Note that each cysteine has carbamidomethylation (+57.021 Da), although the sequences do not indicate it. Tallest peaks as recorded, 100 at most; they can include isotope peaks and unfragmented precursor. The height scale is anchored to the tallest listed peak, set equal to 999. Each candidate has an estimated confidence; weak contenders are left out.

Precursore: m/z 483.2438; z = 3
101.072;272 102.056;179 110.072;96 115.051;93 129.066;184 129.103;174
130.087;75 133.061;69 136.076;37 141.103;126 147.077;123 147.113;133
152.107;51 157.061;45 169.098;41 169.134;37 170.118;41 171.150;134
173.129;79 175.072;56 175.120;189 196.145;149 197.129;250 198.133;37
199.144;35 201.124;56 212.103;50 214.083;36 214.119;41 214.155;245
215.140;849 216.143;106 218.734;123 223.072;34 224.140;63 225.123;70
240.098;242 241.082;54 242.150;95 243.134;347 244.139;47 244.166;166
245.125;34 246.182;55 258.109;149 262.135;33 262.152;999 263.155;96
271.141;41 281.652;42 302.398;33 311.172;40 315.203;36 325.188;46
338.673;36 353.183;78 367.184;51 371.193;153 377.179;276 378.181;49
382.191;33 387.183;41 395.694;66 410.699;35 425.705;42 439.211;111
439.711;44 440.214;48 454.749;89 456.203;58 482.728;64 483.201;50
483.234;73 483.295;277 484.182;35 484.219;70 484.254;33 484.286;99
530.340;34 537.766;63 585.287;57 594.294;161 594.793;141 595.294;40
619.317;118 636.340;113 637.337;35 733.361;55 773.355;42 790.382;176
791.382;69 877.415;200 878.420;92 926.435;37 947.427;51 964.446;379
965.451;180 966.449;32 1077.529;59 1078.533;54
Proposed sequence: LEQLSSGNK[+114.0429]DSR (confidence 99%)
Chemical formula: C57H98N20O24
Precursor error: +2.3 ppm
Intensity explained: 64%
Bond coverage: 10 of 11
From protein: CCAAT/enhancer-binding protein zeta (CEBPZ, Q03701)
Protein positions: 315-326
Order taken from the database: L1-E2
Fragment annotation:
101.07	immonium Q
102.06	immonium E
147.08	SS-CO internal
157.06	SS-H2O internal
173.13	LS-CO internal
175.07	SS internal
175.12	y1
201.12	LS internal
214.16	QL-CO internal
215.14	a2
216.14	a2 iso1
225.12	b2-H2O
240.10	EQ-H2O internal
242.15	QL internal
243.13	b2
244.14	y2-H2O
245.13	y2-NH3
258.11	EQ internal
262.15	y2
263.16	y2 iso1
353.18	b3-H2O
367.18	y5²⁺
371.19	b3
377.18	y3
378.18	y3 iso1
387.18	y6-NH3²⁺
395.69	y6²⁺
439.21	y7²⁺
439.71	y7²⁺ iso1
440.21	y7²⁺ iso2
594.29	y10-H2O²⁺
594.79	y10-H2O²⁺ iso1
595.29	y10-H2O²⁺ iso2
619.32	y4
733.36	y5
773.36	y6-NH3
790.38	y6
791.38	y6 iso1
877.42	y7
878.42	y7 iso1
947.43	y8-NH3
964.45	y8
965.45	y8 iso1
966.45	y8 iso2
1077.53	y9
1078.53	y9 iso1

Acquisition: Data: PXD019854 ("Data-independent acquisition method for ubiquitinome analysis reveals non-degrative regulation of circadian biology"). Species of origin: Homo sapiens. Experimental condition: strain: U2OS; material: cells; treatment: MG132 (proteasome inhibitor); dose: 10 µM; time: 4 h; medium: DMEM with 10% fetal bovine serum; extract: diGly (K-ε-GG) antibody enrichment; fraction: pool P1. Proteins were proteolysed with trypsin. Note that the data were acquired on Q Exactive with HCD fragmentation.